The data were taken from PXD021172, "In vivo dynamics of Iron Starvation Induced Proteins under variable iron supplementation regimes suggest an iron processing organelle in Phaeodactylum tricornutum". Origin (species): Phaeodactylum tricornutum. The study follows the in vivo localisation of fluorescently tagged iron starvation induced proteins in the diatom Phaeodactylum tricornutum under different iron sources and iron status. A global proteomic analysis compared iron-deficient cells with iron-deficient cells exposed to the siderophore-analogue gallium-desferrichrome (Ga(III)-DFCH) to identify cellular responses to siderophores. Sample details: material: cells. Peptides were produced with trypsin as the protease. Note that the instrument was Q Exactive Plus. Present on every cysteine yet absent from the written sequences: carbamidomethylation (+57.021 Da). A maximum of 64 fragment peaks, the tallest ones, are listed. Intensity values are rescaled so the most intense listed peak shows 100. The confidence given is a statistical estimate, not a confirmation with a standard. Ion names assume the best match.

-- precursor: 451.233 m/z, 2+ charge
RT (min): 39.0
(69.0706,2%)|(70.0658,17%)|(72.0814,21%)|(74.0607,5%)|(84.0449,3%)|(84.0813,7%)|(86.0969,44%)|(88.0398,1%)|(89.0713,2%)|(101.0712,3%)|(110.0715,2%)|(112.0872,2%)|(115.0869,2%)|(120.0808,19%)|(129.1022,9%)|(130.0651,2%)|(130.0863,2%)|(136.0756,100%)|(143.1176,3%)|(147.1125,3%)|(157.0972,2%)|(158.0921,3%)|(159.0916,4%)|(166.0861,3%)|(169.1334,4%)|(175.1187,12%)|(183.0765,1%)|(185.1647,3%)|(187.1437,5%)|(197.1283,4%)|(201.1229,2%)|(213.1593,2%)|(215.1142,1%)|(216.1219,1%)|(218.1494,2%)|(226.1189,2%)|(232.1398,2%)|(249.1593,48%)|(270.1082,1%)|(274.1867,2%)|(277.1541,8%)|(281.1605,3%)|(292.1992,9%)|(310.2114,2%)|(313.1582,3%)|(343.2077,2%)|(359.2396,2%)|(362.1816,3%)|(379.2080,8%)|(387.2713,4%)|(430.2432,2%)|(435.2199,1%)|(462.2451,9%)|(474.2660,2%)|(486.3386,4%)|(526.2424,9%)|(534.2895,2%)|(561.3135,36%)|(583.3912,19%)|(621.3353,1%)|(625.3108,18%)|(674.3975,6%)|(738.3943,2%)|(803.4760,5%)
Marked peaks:
175.1187 y1
232.1398 y2
379.2080 y3
526.2424 y4
625.3108 y5
313.1582 y5++
738.3943 y6
277.1541 b2
158.0921 y1-NH3
215.1142 y2-NH3
362.1816 y3-NH3
462.2451 y4-CH4SO
561.3135 y5-CH4SO
281.1605 y5-CH4SO++
674.3975 y6-CH4SO
249.1593 a2
185.1647 IV-CO internal
213.1593 IV internal
72.0814 Imm-V
86.0969 Imm-L/I
112.0872 Imm-R-NH3
120.0808 Imm-F
136.0756 Imm-Y
Candidates, best first: {"YIVM(+15.99)FGR": 0.99}
Backbone bonds with an ion: 6 of 6; Source protein: Iron starvation induced protein (ISIP1, B7GA90); Protein's organism: Phaeodactylum tricornutum; Observed mass: 900.451 Da; Residues whose order the peaks leave open: none